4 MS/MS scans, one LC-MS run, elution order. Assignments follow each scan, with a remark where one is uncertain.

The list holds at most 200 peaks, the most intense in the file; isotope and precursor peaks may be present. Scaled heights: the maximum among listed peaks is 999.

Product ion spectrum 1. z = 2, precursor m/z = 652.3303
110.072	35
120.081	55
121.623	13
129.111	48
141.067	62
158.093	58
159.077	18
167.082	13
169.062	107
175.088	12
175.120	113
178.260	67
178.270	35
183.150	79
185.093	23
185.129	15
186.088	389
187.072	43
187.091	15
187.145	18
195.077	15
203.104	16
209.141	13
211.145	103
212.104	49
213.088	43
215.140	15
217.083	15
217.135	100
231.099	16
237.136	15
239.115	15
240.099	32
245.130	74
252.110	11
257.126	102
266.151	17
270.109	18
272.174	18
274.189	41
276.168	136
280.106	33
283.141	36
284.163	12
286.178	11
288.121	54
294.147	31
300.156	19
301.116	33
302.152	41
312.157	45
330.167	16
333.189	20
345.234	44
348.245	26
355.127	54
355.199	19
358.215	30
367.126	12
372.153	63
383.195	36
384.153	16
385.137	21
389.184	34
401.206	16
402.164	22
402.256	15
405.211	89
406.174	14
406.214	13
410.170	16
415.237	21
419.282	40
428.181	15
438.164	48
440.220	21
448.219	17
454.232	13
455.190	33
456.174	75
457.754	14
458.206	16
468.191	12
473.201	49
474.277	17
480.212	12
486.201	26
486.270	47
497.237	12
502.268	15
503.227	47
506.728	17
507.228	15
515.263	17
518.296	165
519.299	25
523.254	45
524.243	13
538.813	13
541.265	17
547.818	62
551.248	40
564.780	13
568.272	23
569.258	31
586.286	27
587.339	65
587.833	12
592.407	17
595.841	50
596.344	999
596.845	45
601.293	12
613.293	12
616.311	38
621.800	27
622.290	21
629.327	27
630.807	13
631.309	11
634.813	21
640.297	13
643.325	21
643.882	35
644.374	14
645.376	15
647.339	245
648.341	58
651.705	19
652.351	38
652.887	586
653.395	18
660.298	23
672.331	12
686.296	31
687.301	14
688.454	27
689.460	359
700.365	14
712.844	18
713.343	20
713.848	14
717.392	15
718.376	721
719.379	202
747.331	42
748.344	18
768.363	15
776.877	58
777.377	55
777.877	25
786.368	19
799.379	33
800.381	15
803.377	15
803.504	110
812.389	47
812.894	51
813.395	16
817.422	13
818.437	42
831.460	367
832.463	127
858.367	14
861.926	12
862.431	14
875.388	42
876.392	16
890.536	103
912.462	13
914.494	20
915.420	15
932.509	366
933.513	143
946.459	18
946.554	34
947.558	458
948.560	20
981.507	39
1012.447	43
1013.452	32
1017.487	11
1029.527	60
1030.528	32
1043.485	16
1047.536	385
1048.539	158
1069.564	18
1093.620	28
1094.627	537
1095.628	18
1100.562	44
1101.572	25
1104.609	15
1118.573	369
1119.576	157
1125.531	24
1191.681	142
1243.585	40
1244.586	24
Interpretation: ANADTLAEIETR, probability 99%
Species: Rhizobium etli
Identified fragments: 158.093 is a2 | 159.077 is int. AD-28 | 169.062 is b2-17 | 175.120 is y1 | 185.129 is int. LA | 186.088 is b2 | 187.072 is int. AD | 187.091 is b2 isotope | 187.145 is int. TL-28 | 215.140 is int. TL | 217.083 is int. DT | 239.115 is b3-18 | 240.099 is b3-17 | 257.126 is b3 | 270.109 is int. ADT-18 | 276.168 is y2 | 286.178 is int. TLA | 288.121 is int. ADT | 301.116 is int. NAD | 355.127 is b4-17 | 372.153 is b4 | 402.164 is int. NADT | 405.211 is y3 | 406.214 is y3 isotope | 455.190 is b5-18 | 456.174 is b5-17 | 457.754 is y8-18^2 | 473.201 is b5 | 515.263 is y9-18^2 | 518.296 is y4 | 519.299 is y4 isotope | 568.272 is b6-18 | 569.258 is b6-17 | 586.286 is b6 | 629.327 is y5-18 | 640.297 is b7-17 | 643.325 is precursor-18^2 | 647.339 is y5 | 648.341 is y5 isotope | 700.365 is y6-18 | 718.376 is y6 | 719.379 is y6 isotope | 768.363 is b8-18 | 786.368 is b8 | 831.460 is y7 | 832.463 is y7 isotope | 914.494 is y8-18 | 932.509 is y8 | 933.513 is y8 isotope | 1029.527 is y9-18 | 1030.528 is y9-18 isotope | 1047.536 is y9 | 1048.539 is y9 isotope | 1100.562 is y10-18 | 1101.572 is y10-18 isotope | 1118.573 is y10 | 1119.576 is y10 isotope
Probable second peptide in the scan: ETVAGAGELLHQSPDDASR (3+, m/z 651.65): 231.099 is b2 | 330.167 is b3 | 333.189 is y3 | 401.206 is b4 | 448.219 is y4 | 660.298 is y6 | 747.331 is y7 | 875.388 is y8 | 1012.447 is y9 | 1125.531 is y10

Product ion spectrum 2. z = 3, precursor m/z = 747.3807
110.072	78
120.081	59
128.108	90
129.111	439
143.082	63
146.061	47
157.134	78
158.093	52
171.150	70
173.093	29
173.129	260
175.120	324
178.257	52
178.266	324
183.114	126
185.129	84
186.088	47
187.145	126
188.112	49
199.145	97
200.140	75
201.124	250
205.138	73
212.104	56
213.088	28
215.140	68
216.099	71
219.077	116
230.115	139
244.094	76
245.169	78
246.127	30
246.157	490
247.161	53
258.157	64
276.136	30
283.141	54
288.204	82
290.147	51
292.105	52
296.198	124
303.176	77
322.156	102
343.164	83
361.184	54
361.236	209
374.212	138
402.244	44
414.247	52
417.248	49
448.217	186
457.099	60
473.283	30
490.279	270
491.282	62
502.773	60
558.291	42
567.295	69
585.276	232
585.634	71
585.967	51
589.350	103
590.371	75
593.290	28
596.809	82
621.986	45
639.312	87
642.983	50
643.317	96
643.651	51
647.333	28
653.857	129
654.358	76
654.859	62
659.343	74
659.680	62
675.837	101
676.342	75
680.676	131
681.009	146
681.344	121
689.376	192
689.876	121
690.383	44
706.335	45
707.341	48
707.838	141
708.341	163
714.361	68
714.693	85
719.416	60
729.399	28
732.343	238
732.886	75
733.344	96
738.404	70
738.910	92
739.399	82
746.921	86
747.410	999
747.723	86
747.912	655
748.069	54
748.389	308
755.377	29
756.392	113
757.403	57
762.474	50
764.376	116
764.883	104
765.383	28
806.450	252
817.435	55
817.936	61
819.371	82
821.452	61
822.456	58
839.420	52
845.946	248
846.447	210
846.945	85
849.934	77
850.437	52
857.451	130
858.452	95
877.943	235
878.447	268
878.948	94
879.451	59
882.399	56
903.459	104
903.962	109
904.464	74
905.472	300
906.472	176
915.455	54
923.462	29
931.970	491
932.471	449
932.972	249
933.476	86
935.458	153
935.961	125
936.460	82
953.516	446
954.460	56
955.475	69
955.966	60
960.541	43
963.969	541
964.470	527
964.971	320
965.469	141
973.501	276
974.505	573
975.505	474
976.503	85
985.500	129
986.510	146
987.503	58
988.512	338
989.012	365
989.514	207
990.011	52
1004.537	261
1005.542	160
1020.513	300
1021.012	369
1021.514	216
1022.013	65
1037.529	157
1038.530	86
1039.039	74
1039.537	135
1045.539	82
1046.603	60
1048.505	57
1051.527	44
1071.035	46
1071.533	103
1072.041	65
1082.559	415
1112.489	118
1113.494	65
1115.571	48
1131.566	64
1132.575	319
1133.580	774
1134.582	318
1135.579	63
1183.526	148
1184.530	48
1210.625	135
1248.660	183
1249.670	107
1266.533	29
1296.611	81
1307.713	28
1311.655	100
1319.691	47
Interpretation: VTLGDGGIIHFRPSGNAPEM[Oxidation]R, probability 90%
Species: Rhizobium etli
Identified fragments: 110.072 is immonium H | 120.081 is immonium F | 158.093 is y1-17 | 173.129 is a2 | 175.120 is y1 | 183.114 is b2-18 | 201.124 is b2 | 258.157 is y2-64 | 296.198 is b3-18 | 322.156 is y2 | 639.312 is y11^2 | 642.983 is y18^3 | 643.317 is y18^3 isotope | 643.651 is y18^3 2nd isotope | 675.837 is y12-64^2 | 676.342 is y12-64^2 isotope | 680.676 is y19^3 | 681.009 is y19^3 isotope | 681.344 is y19^3 2nd isotope | 707.838 is y12^2 | 708.341 is y12^2 isotope | 714.361 is y20^3 | 714.693 is y20^3 isotope | 755.377 is y13-18^2 | 764.376 is y13^2 | 764.883 is y13^2 isotope | 765.383 is y13^2 2nd isotope | 845.946 is y16-64^2 | 846.447 is y16-64^2 isotope | 846.945 is y16-64^2 2nd isotope | 877.943 is y16^2 | 878.447 is y16^2 isotope | 878.948 is y16^2 2nd isotope | 879.451 is y16^2 3rd isotope | 903.459 is y17-64^2 | 903.962 is y17-64^2 isotope | 904.464 is y17-64^2 2nd isotope | 931.970 is y18-64^2 | 932.471 is y18-64^2 isotope | 932.972 is y18-64^2 2nd isotope | 933.476 is y18-64^2 3rd isotope | 935.458 is y17^2 | 935.961 is y17^2 isotope | 936.460 is y17^2 2nd isotope | 963.969 is y18^2 | 964.470 is y18^2 isotope | 964.971 is y18^2 2nd isotope | 965.469 is y18^2 3rd isotope | 988.512 is y19-64^2 | 989.012 is y19-64^2 isotope | 989.514 is y19-64^2 2nd isotope | 990.011 is y19-64^2 3rd isotope | 1020.513 is y19^2 | 1021.012 is y19^2 isotope | 1021.514 is y19^2 2nd isotope | 1022.013 is y19^2 3rd isotope | 1039.039 is y20-64^2 | 1039.537 is y20-64^2 isotope | 1071.035 is y20^2 | 1071.533 is y20^2 isotope | 1072.041 is y20^2 2nd isotope

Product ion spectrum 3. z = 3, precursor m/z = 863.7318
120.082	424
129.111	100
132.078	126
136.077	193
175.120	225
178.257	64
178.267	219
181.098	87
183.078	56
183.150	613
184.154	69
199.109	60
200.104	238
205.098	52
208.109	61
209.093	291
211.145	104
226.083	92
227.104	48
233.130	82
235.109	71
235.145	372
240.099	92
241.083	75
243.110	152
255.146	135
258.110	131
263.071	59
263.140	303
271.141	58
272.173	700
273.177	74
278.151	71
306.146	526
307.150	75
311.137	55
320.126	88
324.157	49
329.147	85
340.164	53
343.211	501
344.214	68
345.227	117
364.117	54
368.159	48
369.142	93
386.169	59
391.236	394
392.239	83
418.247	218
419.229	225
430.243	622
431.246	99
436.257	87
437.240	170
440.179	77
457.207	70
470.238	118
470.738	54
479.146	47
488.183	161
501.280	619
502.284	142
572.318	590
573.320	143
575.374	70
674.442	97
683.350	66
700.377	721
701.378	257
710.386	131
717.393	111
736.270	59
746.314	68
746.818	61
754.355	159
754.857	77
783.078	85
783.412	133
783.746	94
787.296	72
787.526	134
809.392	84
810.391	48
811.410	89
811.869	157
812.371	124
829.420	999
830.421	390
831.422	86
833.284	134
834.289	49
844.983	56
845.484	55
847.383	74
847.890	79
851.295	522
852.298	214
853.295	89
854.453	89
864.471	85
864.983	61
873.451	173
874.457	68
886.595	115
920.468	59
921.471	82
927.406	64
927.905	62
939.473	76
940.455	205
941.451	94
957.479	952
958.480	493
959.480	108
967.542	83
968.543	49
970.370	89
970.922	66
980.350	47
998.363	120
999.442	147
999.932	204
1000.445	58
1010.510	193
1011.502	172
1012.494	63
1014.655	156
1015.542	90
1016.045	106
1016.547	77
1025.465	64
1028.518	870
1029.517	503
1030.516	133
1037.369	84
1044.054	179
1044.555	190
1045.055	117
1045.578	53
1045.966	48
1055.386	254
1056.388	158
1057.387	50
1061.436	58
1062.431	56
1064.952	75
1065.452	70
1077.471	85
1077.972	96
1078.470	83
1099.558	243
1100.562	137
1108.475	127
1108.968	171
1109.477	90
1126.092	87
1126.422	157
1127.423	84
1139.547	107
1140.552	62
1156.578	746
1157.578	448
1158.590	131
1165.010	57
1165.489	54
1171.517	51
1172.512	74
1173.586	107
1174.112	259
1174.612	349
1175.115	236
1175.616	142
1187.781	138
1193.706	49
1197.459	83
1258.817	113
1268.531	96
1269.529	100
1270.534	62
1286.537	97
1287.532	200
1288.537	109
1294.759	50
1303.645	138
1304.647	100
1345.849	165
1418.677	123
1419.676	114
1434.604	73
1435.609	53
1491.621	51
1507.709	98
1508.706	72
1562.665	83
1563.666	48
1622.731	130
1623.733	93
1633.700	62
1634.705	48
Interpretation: QPPLPSGM[Oxidation]DTMDFGAAQEQAASAPR, probability 70%; QPPLPSGMDTM[Oxidation]DFGAAQEQAASAPR, probability 30%
Species: Rhizobium etli
Identified fragments (top candidate): 120.082 is immonium F | 175.120 is y1 | 183.150 is int. PL-28 | 184.154 is int. PL-28 isotope | 200.104 is int. AQ | 205.098 is int. FG | 208.109 is b2-18 | 209.093 is b2-17 | 211.145 is int. PL | 240.099 is int. QE-18 | 255.146 is y2-17 | 258.110 is int. QE | 263.071 is int. M[Oxidation]D | 271.141 is int. AAQ | 272.173 is y2 | 273.177 is y2 isotope | 278.151 is y6-17^2 | 306.146 is b3-17 | 307.150 is b3-17 isotope | 311.137 is int. AQE-18 | 320.126 is int. DFG | 329.147 is int. AQE | 343.211 is y3 | 344.214 is y3 isotope | 364.117 is int. M[Oxidation]DT | 368.159 is int. QEQ-18 | 386.169 is int. QEQ | 418.247 is b4-18 | 419.229 is b4-17 | 430.243 is y4 | 431.246 is y4 isotope | 436.257 is b4 | 457.207 is int. AQEQ | 470.238 is y9-18^2 | 470.738 is y9-18^2 isotope | 501.280 is y5 | 502.284 is y5 isotope | 572.318 is y6 | 573.320 is y6 isotope | 683.350 is y7-17 | 700.377 is y7 | 701.378 is y7 isotope | 811.410 is y8-18 | 829.420 is y8 | 830.421 is y8 isotope | 831.422 is y8 2nd isotope | 939.473 is y9-18 | 940.455 is y9-17 | 941.451 is y9-17 isotope | 957.479 is y9 | 958.480 is y9 isotope | 959.480 is y9 2nd isotope | 1010.510 is y10-18 | 1028.518 is y10 | 1029.517 is y10 isotope | 1030.516 is y10 2nd isotope | 1077.471 is y21^2 | 1077.972 is y21^2 isotope | 1078.470 is y21^2 2nd isotope | 1099.558 is y11 | 1100.562 is y11 isotope | 1139.547 is y12-17 | 1140.552 is y12-17 isotope | 1156.578 is y12 | 1157.578 is y12 isotope | 1158.590 is y12 2nd isotope | 1171.517 is b11 | 1172.512 is b11 isotope | 1268.531 is b12-18 | 1269.529 is b12-17 | 1270.534 is b12-17 isotope | 1286.537 is b12 | 1303.645 is y13 | 1304.647 is y13 isotope | 1418.677 is y14 | 1419.676 is y14 isotope

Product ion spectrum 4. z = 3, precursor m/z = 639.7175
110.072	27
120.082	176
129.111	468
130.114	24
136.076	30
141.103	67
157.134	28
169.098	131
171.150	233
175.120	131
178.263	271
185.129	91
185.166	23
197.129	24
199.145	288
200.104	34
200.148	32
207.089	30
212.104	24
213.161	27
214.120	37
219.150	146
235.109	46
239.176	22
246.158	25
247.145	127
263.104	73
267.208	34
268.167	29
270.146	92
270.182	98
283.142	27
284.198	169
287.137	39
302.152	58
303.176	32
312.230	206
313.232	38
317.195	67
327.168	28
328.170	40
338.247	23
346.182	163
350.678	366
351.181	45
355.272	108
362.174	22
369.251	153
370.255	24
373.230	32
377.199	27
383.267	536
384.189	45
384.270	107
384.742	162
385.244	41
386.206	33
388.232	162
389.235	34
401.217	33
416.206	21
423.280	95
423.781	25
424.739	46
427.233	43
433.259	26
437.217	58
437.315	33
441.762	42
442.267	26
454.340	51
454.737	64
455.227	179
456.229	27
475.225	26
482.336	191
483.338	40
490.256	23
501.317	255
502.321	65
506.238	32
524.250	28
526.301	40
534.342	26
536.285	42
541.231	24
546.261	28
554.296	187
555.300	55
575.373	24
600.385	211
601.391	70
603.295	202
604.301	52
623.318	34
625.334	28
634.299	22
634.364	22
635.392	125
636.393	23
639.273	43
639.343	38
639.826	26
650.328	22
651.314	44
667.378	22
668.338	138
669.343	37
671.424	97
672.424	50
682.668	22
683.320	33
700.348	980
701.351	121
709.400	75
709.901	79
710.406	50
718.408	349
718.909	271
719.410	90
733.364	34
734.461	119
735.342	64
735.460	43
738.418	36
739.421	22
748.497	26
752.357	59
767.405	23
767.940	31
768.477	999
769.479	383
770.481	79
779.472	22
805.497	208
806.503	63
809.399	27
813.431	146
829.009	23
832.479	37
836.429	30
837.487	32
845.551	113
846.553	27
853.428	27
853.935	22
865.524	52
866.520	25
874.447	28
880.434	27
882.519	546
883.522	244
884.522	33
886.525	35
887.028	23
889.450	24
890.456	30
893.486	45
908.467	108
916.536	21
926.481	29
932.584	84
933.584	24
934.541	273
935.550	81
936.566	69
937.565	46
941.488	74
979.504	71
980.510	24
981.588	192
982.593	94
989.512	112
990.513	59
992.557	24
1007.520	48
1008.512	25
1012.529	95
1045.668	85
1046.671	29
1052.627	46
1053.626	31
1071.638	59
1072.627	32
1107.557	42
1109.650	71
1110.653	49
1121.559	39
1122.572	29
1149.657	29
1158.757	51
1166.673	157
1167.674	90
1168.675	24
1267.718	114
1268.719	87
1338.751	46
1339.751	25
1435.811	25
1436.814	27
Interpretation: VVIAVPATGGAVNPAVLAAAR, probability 99%
Species: Rhizobium etli
Identified fragments: 141.103 is int. PA-28 | 157.134 is int. IA-28 | 169.098 is int. PA | 171.150 is a2 | 175.120 is y1 | 185.129 is int. IA | 185.166 is int. VI-28 | 197.129 is int. VP | 199.145 is b2 | 200.148 is b2 isotope | 212.104 is int. NP | 213.161 is int. VI | 214.120 is int. VN | 246.158 is y2 | 268.167 is int. AVP | 270.146 is int. PAT | 283.142 is int. NPA | 284.198 is int. VIA | 287.137 is int. ATGG | 312.230 is b3 | 313.232 is b3 isotope | 317.195 is y3 | 327.168 is int. PATG | 355.272 is a4 | 383.267 is b4 | 384.189 is int. PATGG | 384.270 is b4 isotope | 384.742 is y8^2 | 385.244 is y8^2 isotope | 388.232 is y4 | 389.235 is y4 isotope | 441.762 is y9^2 | 442.267 is y9^2 isotope | 454.340 is a5 | 455.227 is int. PATGGA | 456.229 is int. PATGGA isotope | 482.336 is b5 | 483.338 is b5 isotope | 501.317 is y5 | 502.321 is y5 isotope | 600.385 is y6 | 601.391 is y6 isotope | 634.364 is y14^2 | 671.424 is y7 | 672.424 is y7 isotope | 709.400 is y16-18^2 | 709.901 is y16-17^2 | 710.406 is y16-17^2 isotope | 718.408 is y16^2 | 718.909 is y16^2 isotope | 719.410 is y16^2 2nd isotope | 767.940 is y17^2 | 768.477 is y8 | 769.479 is y8 isotope | 770.481 is y8 2nd isotope | 865.524 is b10 | 866.520 is b10 isotope | 882.519 is y9 | 883.522 is y9 isotope | 884.522 is y9 2nd isotope | 981.588 is y10 | 982.593 is y10 isotope | 1052.627 is y11 | 1053.626 is y11 isotope | 1109.650 is y12 | 1110.653 is y12 isotope | 1166.673 is y13 | 1167.674 is y13 isotope | 1168.675 is y13 2nd isotope | 1267.718 is y14 | 1268.719 is y14 isotope | 1338.751 is y15 | 1339.751 is y15 isotope | 1435.811 is y16 | 1436.814 is y16 isotope

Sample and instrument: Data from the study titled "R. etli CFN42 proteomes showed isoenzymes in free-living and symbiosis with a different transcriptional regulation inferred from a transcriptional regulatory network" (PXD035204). The sample is from Rhizobium etli CFN 42. Experimental condition: strain: CFN42; material: bacteroids from root nodules; setting: symbiosis with Phaseolus vulgaris; time: 18 days post-inoculation. Digestion protease: trypsin. Recorded with HCD fragmentation (instrument: LTQ).